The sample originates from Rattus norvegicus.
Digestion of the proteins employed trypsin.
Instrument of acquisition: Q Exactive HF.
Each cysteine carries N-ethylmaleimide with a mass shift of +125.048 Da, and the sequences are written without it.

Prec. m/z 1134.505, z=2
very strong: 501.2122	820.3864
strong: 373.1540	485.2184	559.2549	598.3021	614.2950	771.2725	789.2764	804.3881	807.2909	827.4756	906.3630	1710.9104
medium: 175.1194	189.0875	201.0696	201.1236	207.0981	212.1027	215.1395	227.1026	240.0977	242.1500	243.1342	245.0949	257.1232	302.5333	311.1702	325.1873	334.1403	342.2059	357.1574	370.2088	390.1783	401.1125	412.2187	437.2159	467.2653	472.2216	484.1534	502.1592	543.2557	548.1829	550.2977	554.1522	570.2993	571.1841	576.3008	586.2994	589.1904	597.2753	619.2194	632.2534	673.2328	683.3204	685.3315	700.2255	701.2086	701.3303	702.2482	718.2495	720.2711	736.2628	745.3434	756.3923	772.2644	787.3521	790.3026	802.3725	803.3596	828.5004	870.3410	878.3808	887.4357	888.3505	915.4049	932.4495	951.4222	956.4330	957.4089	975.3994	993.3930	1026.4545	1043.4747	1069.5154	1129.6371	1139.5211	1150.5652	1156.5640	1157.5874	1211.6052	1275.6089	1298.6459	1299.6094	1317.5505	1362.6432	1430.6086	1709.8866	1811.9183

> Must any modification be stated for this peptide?
Yes, oxidation on M15.

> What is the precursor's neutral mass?
It is 2266.995 Da, since (m/z − 1.00728) × 2 gives that value.

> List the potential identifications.
1. STGCDFAVSPNLMPM(ox)QQIST | 0.99

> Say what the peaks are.
| m/z | ion |
|---|---|
| 189.0875 | b2 |
| 207.0981 | y2 |
| 325.1873 | PNL internal |
| 334.1403 | DFA internal |
| 370.2088 | QQI internal |
| 373.1540 | PM(ox)Q internal |
| 401.1125 | GCD internal |
| 412.2187 | SPNL internal |
| 501.2122 | PM(ox)QQ internal |
| 502.1592 | TGCD internal |
| 548.1829 | GCDF internal |
| 571.1841 | b5-H2O |
| 576.3008 | y5 |
| 589.1904 | b5 |
| 614.2950 | PM(ox)QQI internal |
| 701.3303 | PM(ox)QQIS internal |
| 718.2495 | b6-H2O |
| 736.2628 | b6 |
| 756.3923 | y7-CH4SO |
| 789.2764 | b7-H2O |
| 802.3725 | y7-H2O |
| 803.3596 | y7-NH3 |
| 807.2909 | b7 |
| 820.3864 | y7 |
| 887.4357 | y8-CH4SO |
| 888.3505 | b8-H2O |
| 906.3630 | b8 |
| 951.4222 | y8 |
| 975.3994 | b9-H2O |
| 993.3930 | b9 |
| 1211.6052 | y11-CH4SO |
| 1275.6089 | y11 |
| 1298.6459 | y12-CH4SO |
| 1362.6432 | y12 |
| 1430.6086 | b13-H2O |

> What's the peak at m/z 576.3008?
m/z: 576.3008 | Ion: y5 | Description: the last 5 residues (QQIST), charge 1+

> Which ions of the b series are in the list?
b2, b5, b6, b7, b8 and b9.

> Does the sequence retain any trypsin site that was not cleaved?
Zero missed sites.

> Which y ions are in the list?
y2, y5, y7, y8, y11 and y12.